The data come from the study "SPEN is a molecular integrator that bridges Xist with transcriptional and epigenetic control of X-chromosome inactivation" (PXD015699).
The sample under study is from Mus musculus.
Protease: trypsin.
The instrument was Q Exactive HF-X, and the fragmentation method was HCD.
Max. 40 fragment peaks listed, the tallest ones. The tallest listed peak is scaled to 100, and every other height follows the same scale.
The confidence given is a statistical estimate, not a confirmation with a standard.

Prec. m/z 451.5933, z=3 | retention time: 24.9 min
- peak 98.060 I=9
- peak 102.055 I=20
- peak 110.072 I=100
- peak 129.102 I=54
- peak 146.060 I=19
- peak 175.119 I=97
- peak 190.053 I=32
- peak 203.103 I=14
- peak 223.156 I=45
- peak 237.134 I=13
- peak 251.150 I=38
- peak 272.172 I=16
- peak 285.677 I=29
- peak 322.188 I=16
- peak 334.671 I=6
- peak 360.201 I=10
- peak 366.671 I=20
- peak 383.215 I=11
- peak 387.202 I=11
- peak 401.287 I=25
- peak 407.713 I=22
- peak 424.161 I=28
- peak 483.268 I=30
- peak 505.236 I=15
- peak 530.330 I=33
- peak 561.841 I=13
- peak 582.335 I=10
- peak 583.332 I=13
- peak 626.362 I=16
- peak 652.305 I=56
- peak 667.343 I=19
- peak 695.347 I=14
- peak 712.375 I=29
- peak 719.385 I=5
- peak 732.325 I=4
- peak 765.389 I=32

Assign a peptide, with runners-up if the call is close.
{"TERPPNKEILR": "confident, 99%"}

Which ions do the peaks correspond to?
102.055 [E immonium]; 175.119 [y1]; 203.103 [a2]; 387.202 [b3]; 401.287 [y3]; 530.330 [y4]; 561.841 [y9^2]; 626.362 [y10^2]; 695.347 [b6]

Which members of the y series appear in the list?
y1, y3, y4, y9 and y10.

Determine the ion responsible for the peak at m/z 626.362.
m/z 626.362, ion y10^2, the last 10 residues (ERPPNKEILR), charge 2+.